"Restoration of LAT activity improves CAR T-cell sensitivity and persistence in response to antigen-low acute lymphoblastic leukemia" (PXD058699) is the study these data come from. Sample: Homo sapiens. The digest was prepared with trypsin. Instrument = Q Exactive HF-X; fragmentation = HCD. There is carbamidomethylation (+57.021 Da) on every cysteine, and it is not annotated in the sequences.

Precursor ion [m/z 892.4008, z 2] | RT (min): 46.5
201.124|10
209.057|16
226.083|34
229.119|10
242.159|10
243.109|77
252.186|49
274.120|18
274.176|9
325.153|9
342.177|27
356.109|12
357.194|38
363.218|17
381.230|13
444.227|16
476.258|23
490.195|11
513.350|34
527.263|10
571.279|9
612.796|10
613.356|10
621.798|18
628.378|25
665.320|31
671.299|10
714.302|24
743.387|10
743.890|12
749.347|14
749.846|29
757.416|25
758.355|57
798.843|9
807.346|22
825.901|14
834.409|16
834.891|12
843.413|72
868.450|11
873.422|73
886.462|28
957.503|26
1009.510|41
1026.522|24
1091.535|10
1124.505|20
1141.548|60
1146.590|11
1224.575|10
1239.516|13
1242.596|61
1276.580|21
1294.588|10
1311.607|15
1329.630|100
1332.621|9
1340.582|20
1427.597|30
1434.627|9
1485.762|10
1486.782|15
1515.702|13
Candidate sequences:
- GLWSTDS(ph)AEEDK(+4)ETK(+4) 0.99
Precursor error: +3.9 ppm; Share of listed intensity explained: 60%; Bonds covered: 12 of 14; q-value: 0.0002; Protein: M-phase phosphoprotein 8 (MPHOSPH8, Q99549); Position in protein: 397-411; Taxon: Homo sapiens; Observed mass: 1782.787 Da
Peak labels:
- 252.186: y_2
- 381.230: y_3
- 513.350: y_4
- 628.378: y_5
- 757.416: y_6
- 886.462: y_7
- 957.503: y_8
- 1124.505: y_9
- 1239.516: y_10
- 1340.582: y_11
- 1427.597: y_12
- 714.302: y_12^2+
- 807.346: y_13^2+
- 357.194: b_3
- 444.227: b_4
- 363.218: y_3-18
- 868.450: y_7-18
- 1026.522: y_9-98
- 1141.548: y_10-98
- 571.279: y_10-98^2+
- 1242.596: y_11-98
- 621.798: y_11-98^2+
- 1329.630: y_12-98
- 665.320: y_12-98^2+
- 1515.702: y_13-98
- 758.355: y_13-98^2+
- 798.843: y_13-17^2+
- 527.263: b_5-18
- 1434.627: b_13-98
- 843.413: p-98^2+
- 274.120: WS internal
- 490.195: WSTD internal